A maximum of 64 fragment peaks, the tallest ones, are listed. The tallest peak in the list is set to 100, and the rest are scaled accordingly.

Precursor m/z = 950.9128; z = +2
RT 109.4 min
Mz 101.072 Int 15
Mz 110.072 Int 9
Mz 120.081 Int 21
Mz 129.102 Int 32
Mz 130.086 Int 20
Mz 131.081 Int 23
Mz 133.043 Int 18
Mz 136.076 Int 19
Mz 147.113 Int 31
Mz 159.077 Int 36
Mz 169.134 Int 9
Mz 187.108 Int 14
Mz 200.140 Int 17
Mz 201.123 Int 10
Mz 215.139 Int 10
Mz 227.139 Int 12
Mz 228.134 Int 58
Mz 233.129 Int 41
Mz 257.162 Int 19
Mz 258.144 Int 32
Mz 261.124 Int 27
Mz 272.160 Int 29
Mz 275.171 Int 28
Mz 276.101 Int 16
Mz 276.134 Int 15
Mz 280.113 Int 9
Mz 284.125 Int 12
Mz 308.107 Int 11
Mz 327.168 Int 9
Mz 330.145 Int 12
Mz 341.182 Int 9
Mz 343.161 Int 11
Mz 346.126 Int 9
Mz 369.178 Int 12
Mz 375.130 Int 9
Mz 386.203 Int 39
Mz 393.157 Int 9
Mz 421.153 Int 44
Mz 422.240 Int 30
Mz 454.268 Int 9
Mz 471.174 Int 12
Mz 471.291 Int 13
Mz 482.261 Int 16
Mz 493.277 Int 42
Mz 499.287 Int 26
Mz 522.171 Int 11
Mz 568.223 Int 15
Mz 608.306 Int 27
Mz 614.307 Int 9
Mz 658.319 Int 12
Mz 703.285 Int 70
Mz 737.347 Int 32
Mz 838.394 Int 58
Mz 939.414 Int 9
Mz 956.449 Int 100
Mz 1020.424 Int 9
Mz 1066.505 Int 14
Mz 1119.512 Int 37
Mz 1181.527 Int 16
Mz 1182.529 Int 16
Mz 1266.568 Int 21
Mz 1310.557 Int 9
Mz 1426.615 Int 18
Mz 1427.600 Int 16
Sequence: DVPYC(+57.02)FYPSNYQGYK (prob. 90%)
Chemical formula: C89H117N19O26S | Mass error: -1.4 ppm | Bonds covered: 6 of 14 | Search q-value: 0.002 | Precursor neutral mass: 1899.811 Da | Order not shown by the fragments: D1-Y4, P8-N10, Y11-Y14
Annotation:
101.072	Q immonium
120.081	F immonium
129.102	y1-H2O
130.086	y1-NH3
133.043	C(cam) immonium
136.076	Y immonium
147.113	y1
187.108	a2
421.153	internal-PYC(+57.02)
471.174	internal-YC(+57.02)F
568.223	internal-PYC(+57.02)F
658.319	y5
939.414	y8-NH3
956.449	y8
1119.512	y9
1266.568	y10
1426.615	y11

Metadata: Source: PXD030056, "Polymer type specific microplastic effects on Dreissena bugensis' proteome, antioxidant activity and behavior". This one is from Dreissena rostriformis bugensis. Experimental condition: material: digestive gland. Protein digestion was performed with trypsin. The measurements were made on Q Exactive HF-X.